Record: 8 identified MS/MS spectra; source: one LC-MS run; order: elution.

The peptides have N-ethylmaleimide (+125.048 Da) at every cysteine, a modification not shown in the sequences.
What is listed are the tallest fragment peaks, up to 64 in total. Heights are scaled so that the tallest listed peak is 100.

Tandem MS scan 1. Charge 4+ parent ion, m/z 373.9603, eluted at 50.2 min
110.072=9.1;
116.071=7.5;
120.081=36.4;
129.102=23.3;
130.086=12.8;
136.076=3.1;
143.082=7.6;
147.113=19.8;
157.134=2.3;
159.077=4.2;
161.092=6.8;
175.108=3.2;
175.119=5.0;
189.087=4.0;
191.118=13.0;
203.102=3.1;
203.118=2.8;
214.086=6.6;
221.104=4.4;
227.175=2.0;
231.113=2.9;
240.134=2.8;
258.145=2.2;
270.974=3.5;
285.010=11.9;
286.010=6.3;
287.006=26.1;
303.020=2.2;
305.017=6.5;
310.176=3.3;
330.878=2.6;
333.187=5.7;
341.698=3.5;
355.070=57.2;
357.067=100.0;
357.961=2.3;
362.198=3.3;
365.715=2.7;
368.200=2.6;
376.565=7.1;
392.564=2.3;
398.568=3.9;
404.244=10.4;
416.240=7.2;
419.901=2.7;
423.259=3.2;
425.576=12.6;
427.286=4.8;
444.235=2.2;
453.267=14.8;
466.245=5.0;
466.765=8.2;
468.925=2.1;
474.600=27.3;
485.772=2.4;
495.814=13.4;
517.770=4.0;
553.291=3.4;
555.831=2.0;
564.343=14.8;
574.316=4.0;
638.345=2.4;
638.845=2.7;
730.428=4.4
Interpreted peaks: 110.072 is imm(H) | 120.081 is imm(F) | 129.102 is y_1-H2O | 130.086 is y_1-NH3 | 147.113 is y_1 | 191.118 is a_2 | 258.145 is y_2-NH3 | 330.878 is y_8^3 | 357.961 is p-CH4SO^4 | 376.565 is y_9^3 | 425.576 is y_10^3 | 427.286 is y_7^2 | 474.600 is y_11^3 | 495.814 is y_8^2 | 553.291 is b_9^2 | 555.831 is y_9-NH3^2 | 564.343 is y_9^2
Sequence: AFM[Oxidation]HHVRPILQK
Conf.: secure, 99%
Other possibilities: none close
Chemical formula: C68H109N21O15S; Neutral mass: 1491.812 Da

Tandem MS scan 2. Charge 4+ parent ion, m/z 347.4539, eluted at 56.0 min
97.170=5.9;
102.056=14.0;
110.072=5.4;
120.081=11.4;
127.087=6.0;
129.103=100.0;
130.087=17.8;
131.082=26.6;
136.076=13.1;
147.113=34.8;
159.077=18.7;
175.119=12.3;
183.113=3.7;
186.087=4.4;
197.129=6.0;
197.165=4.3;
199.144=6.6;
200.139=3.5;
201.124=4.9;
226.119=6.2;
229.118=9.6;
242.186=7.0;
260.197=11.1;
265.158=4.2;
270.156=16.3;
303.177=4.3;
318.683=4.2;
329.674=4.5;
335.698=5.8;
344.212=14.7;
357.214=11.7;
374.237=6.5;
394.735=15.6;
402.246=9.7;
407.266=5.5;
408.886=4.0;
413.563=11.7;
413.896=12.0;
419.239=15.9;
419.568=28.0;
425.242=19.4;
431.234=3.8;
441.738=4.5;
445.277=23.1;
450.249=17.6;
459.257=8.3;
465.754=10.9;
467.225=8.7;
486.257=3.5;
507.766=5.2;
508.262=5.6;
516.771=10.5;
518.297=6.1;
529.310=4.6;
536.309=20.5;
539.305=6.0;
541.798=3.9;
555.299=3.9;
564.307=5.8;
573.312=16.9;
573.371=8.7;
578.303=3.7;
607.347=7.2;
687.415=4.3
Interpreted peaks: 102.056 is imm(E) | 129.103 is y_1-H2O | 130.087 is y_1-NH3 | 147.113 is y_1 | 242.186 is b_2 | 260.197 is y_2 | 335.698 is y_6-NH3^2 | 344.212 is y_6^2 | 357.214 is y_3-NH3 | 374.237 is y_3 | 394.735 is y_7^2 | 425.242 is y_11^3 | 445.277 is y_4 | 450.249 is y_8-H2O^2 | 459.257 is y_8^2 | 486.257 is internal KLDE | 507.766 is y_9-H2O^2 | 508.262 is y_9-NH3^2 | 516.771 is y_9^2 | 555.299 is b_10-H2O^2 | 564.307 is b_10^2 | 573.312 is y_10^2 | 573.371 is y_5 | 687.415 is y_6
Sequence: LKLDETNKANIK
Conf.: secure, 99%
Other possibilities: none close
Chemical formula: C60H107N17O20; Taxon: Drosophila melanogaster; Neutral mass: 1385.786 Da

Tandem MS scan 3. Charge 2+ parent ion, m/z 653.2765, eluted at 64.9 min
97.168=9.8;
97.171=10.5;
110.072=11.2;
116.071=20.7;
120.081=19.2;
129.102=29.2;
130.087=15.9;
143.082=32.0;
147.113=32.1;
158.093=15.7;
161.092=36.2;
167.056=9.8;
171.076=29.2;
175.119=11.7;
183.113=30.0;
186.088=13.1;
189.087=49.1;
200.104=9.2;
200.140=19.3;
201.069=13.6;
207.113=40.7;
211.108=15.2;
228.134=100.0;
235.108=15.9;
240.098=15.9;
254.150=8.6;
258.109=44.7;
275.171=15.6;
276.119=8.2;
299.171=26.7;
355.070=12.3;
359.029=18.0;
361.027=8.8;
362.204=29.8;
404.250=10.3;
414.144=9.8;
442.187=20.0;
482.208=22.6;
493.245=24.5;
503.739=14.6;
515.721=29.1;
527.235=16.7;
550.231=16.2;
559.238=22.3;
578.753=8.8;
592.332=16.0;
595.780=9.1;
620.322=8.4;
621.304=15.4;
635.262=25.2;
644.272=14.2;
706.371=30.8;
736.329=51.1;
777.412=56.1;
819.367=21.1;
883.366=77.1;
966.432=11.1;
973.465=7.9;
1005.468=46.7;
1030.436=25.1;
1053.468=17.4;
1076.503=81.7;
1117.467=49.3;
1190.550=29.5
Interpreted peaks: 120.081 is imm(F) | 129.102 is y_1-H2O | 130.087 is y_1-NH3 | 147.113 is y_1 | 161.092 is a_2 | 171.076 is b_2-H2O | 189.087 is b_2 | 200.140 is y_2-H2O | 258.109 is b_3-H2O | 275.171 is y_3 | 276.119 is b_3 | 362.204 is y_4 | 442.187 is y_8^2 | 493.245 is y_5 | 515.721 is y_9^2 | 527.235 is y_10-CH4SO^2 | 550.231 is y_10-H2O^2 | 559.238 is y_10^2 | 621.304 is y_6 | 644.272 is p-H2O^2 | 736.329 is y_7 | 819.367 is y_8-CH4SO | 883.366 is y_8 | 966.432 is y_9-CH4SO | 1030.436 is y_9 | 1053.468 is y_10-CH4SO | 1117.467 is y_10
Sequence: STSFM[Oxidation]DQMSGAK
Conf.: secure, 99%
Other possibilities: none close
Chemical formula: C52H84N14O21S2; Neutral mass: 1304.538 Da
Likely also present: INACANSTGTVK/2 at m/z 652.32, with 228.134 is b_2 | 299.171 is b_3 | 404.250 is y_4 | 592.332 is y_6 | 706.371 is y_7 | 777.412 is y_8 | 1005.468 is y_9 | 1076.503 is y_10 | 1190.550 is y_11

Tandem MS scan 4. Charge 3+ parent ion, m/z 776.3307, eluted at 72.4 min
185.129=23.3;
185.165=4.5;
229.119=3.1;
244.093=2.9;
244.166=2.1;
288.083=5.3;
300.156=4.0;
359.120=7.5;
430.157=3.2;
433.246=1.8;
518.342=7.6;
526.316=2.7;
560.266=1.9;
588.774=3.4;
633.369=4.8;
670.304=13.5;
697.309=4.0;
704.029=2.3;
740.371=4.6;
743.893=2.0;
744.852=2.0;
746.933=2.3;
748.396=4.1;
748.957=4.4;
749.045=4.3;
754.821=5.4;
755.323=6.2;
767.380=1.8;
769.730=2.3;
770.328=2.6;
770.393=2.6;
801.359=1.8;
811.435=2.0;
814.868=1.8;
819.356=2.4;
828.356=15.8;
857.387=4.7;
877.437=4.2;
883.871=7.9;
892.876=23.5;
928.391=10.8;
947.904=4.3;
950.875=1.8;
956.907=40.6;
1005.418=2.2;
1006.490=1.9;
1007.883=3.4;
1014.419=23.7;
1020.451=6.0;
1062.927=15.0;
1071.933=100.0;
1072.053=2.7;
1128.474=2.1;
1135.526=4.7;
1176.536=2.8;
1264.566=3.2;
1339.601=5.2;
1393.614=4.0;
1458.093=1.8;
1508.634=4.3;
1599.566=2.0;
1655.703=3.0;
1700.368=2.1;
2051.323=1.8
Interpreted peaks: 185.129 is b_2 | 229.119 is internal ID | 244.093 is internal DGA | 288.083 is internal DDG | 300.156 is b_3 | 359.120 is internal DDGA | 518.342 is y_4 | 633.369 is y_5 | 697.309 is y_11^2 | 748.396 is y_6 | 754.821 is y_12^2 | 755.323 is y_12^2 13C | 770.328 is p-H2O^3 | 819.356 is b_8 | 828.356 is y_13^2 | 877.437 is y_7 | 883.871 is y_14-H2O^2 | 892.876 is y_14^2 | 928.391 is y_15^2 | 947.904 is y_16-H2O^2 | 956.907 is y_16^2 | 1005.418 is y_17-H2O^2 | 1006.490 is y_8 | 1014.419 is y_17^2 | 1062.927 is y_18-H2O^2 | 1071.933 is y_18^2 | 1128.474 is y_19^2 | 1135.526 is y_9 | 1264.566 is y_10 | 1393.614 is y_11 | 1508.634 is y_12 | 1655.703 is y_13
Sequence: AIDDGAEFDEEEEEDDSKRK
Conf.: secure, 99%
Other possibilities: none close
Chemical formula: C94H143N25O44; Taxon: Drosophila melanogaster; Neutral mass: 2325.970 Da

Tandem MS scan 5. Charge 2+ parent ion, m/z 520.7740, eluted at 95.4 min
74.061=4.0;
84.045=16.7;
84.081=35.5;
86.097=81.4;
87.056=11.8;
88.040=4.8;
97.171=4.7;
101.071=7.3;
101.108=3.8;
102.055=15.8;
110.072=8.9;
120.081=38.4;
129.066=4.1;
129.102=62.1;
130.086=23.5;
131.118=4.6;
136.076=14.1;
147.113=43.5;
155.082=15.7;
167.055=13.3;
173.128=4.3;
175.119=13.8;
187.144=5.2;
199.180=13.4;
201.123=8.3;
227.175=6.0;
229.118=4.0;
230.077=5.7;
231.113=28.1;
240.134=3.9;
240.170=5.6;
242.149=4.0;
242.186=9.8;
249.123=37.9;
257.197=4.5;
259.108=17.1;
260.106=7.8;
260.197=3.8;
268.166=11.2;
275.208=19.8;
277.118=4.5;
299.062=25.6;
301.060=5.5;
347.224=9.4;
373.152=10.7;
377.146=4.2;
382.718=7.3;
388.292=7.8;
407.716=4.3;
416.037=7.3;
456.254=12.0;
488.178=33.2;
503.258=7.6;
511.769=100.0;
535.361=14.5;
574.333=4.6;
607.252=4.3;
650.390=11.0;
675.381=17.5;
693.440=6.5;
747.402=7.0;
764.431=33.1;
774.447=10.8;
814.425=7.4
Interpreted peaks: 84.045 is imm(E-H2O) | 84.081 is imm(K-NH3) | 86.097 is imm(L/I) | 87.056 is imm(N) | 88.040 is imm(D) | 101.108 is imm(K) | 102.055 is a_1 | 120.081 is imm(F) | 129.102 is y_1-H2O | 130.086 is y_1-NH3 | 147.113 is y_1 | 230.077 is internal ND | 242.186 is internal LK | 249.123 is a_2 | 257.197 is y_2-H2O | 259.108 is b_2-H2O | 275.208 is y_2 | 277.118 is b_2 | 373.152 is b_3-H2O | 377.146 is internal FND | 382.718 is y_6^2 | 388.292 is y_3 | 456.254 is y_7^2 | 488.178 is b_4-H2O | 511.769 is p-H2O^2 | 535.361 is y_4 | 650.390 is y_5 | 747.402 is y_6-NH3 | 764.431 is y_6
Sequence: EFNDFLKK
Conf.: secure, 99%
Other possibilities: none close
Chemical formula: C49H73N11O14; Taxon: Drosophila melanogaster; Neutral mass: 1039.533 Da

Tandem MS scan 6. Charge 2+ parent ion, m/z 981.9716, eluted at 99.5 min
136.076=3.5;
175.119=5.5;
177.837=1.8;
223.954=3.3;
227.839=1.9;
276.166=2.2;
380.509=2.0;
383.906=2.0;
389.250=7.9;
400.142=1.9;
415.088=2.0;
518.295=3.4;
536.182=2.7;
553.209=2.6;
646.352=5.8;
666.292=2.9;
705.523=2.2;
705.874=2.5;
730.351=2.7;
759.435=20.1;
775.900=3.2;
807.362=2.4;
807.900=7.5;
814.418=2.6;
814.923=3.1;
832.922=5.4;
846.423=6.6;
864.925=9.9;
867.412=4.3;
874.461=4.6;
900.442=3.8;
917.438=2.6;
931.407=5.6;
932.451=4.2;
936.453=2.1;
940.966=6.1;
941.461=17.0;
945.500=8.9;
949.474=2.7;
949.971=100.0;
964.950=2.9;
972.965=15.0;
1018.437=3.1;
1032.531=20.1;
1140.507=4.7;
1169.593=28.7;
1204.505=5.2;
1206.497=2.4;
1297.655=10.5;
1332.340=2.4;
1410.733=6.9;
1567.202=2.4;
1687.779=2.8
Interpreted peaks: 136.076 is imm(Y) | 175.119 is y_1 | 276.166 is y_2 | 389.250 is y_3 | 518.295 is y_4 | 536.182 is b_5-NH3 | 553.209 is b_5 | 646.352 is y_5 | 666.292 is b_6 | 705.874 is y_12^2 | 730.351 is b_7-CH4SO | 759.435 is y_6 | 775.900 is y_14-CH4SO^2 | 807.900 is y_14^2 | 832.922 is y_15-CH4SO^2 | 864.925 is y_15^2 | 867.412 is b_8-CH4SO | 874.461 is y_7 | 900.442 is y_16^2 | 931.407 is b_8 | 945.500 is y_8 | 949.971 is p-CH4SO^2 | 972.965 is p-H2O^2 | 1018.437 is b_9 | 1032.531 is y_9 | 1140.507 is b_11-CH4SO | 1169.593 is y_10 | 1204.505 is b_11 | 1297.655 is y_11 | 1410.733 is y_12 | 1687.779 is b_15
Sequence: YANGM[Oxidation]IQHSADIQELTR
Conf.: secure, 99%
Other possibilities: none close
Chemical formula: C82H131N25O29S; Taxon: Drosophila melanogaster; Neutral mass: 1961.929 Da

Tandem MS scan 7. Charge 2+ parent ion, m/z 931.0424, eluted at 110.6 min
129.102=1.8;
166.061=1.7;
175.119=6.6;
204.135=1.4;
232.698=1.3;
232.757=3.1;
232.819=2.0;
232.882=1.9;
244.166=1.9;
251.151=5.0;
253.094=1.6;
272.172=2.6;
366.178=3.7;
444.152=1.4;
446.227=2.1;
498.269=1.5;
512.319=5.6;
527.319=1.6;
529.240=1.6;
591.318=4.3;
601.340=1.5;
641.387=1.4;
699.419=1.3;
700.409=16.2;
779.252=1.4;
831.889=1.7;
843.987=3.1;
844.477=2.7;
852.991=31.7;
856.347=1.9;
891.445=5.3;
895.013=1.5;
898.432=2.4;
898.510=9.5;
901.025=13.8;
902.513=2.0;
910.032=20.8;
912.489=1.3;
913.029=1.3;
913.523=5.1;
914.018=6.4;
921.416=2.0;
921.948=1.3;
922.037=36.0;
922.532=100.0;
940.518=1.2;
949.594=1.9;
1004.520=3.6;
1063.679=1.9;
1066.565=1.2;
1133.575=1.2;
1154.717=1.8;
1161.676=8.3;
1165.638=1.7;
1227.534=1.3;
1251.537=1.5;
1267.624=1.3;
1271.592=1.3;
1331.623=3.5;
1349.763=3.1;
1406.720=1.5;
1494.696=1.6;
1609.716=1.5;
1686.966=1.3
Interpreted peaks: 175.119 is y_1 | 512.319 is b_4 | 601.340 is y_5 | 700.409 is y_6 | 843.987 is b_15^2 | 844.477 is y_15-NH3^2 | 852.991 is y_15^2 | 912.489 is y_8 | 922.037 is p-H2O^2 | 922.532 is p-NH3^2 | 949.594 is b_8 | 1161.676 is b_10 | 1165.638 is y_10 | 1349.763 is y_12 | 1686.966 is b_15
Sequence: RLLELAPRPDVAQQVR
Conf.: probable, 90%
Other possibilities: none close
Chemical formula: C81H141N27O23; Taxon: Drosophila melanogaster; Neutral mass: 1860.070 Da
Likely also present: IHDYPDDPDSIPM[Oxidation]ISK/2 at m/z 929.93, with 251.151 is b_2 | 366.178 is b_3 | 529.240 is b_4 | 591.318 is y_5 | 856.347 is b_7

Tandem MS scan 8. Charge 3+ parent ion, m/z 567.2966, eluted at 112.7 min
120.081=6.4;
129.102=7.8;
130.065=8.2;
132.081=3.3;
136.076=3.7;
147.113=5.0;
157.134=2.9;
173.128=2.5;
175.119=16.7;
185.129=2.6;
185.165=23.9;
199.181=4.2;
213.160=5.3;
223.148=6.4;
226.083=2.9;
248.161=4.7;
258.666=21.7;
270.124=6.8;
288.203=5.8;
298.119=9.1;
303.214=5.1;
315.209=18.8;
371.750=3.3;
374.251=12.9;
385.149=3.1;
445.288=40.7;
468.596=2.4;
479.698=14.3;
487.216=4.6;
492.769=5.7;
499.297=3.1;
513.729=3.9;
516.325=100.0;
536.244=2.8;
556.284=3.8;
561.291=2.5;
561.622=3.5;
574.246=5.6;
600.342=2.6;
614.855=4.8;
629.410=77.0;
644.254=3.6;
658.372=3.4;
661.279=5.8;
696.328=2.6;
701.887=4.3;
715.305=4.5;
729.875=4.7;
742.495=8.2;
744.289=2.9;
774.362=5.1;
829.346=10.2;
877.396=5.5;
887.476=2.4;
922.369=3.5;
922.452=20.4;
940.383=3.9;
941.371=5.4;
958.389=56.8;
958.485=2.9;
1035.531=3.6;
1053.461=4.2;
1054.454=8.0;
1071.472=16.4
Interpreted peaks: 157.134 is internal IA-CO | 175.119 is y_1 | 185.129 is internal IA | 223.148 is y_4^2 | 258.666 is y_5^2 | 270.124 is a_2 | 298.119 is b_2 | 303.214 is y_2 | 315.209 is y_6^2 | 371.750 is y_7^2 | 374.251 is y_3 | 385.149 is b_3 | 445.288 is y_4 | 479.698 is b_8^2 | 487.216 is internal KDNE | 499.297 is y_5-NH3 | 516.325 is y_5 | 536.244 is b_9^2 | 561.291 is p-H2O^3 | 561.622 is p-NH3^3 | 614.855 is y_11^2 | 629.410 is y_6 | 658.372 is y_12^2 | 701.887 is y_13^2 | 715.305 is b_6 | 742.495 is y_7 | 829.346 is b_7 | 940.383 is b_8-H2O | 941.371 is b_8-NH3 | 958.389 is b_8 | 1053.461 is b_9-H2O | 1054.454 is b_9-NH3 | 1071.472 is b_9
Sequence: [Gln->pyro-Glu]-QWSSKDNEIIAAAKR
Conf.: secure, 99%
Other possibilities: none close
Chemical formula: C74H118N22O24; Taxon: Drosophila melanogaster; Neutral mass: 1698.868 Da

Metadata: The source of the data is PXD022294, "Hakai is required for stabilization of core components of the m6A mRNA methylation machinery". This one is from Drosophila melanogaster. Conditions of this sample: strain: S2R+; material: cells; genotype: control knockdown (lacZ dsRNA). The enzyme used for digestion was trypsin. Acquisition details: instrument Q Exactive Plus, fragmentation HCD.